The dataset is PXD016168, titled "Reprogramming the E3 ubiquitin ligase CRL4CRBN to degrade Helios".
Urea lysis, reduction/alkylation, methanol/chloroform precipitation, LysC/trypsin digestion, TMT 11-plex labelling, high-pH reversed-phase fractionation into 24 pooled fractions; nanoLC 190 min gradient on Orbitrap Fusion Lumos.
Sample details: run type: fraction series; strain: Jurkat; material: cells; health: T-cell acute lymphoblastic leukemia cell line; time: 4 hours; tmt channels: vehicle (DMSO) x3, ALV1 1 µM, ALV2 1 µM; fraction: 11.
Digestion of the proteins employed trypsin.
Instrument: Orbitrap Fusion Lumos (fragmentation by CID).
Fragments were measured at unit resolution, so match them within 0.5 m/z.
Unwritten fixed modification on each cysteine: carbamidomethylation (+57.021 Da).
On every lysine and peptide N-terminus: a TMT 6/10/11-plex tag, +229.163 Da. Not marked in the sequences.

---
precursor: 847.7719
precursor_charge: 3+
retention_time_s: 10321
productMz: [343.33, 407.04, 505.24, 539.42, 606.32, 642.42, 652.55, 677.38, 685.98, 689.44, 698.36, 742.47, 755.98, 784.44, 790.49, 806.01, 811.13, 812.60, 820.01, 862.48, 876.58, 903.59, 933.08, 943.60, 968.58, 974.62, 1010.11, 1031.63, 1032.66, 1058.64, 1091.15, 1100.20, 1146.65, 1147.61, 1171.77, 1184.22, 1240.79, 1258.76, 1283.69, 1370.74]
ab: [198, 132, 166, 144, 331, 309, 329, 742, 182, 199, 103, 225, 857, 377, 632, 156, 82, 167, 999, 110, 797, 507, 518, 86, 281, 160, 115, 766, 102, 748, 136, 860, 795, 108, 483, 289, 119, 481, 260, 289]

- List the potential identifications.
  LPVICMDISHDGALIATGSADR (prob. 99%)

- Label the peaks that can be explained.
  b1 343.33 | b5(2+) 407.04 | y5 505.24 | b3 539.42 | y6 606.32 | y13(2+) 642.42 | b4 652.55 | y7 677.38 | y14(2+) 685.98 | b10(2+) 698.36 | y15(2+) 742.47 | b11(2+) 755.98 | b12(2+) 784.44 | y8 790.49 | b13-H2O(2+) 811.13 | b5 812.60 | b13(2+) 820.01 | b14(2+) 876.58 | y9 903.59 | b15(2+) 933.08 | b6 943.60 | b16(2+) 968.58 | y10 974.62 | b17-H2O(2+) 1010.11 | y11 1031.63 | y11 iso1 1032.66 | b7 1058.64 | b19(2+) or y21-H2O(2+) 1091.15 | y21(2+) 1100.20 | y12 1146.65 | y12 iso1 1147.61 | b8 1171.77 | b21(2+) 1184.22 | b9-H2O 1240.79 | b9 1258.76 | y13 1283.69 | y14 1370.74

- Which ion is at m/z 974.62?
  It is y10 at m/z 974.62: the last 10 residues (ALIATGSADR), charge 1+.

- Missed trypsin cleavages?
  The peptide contains none.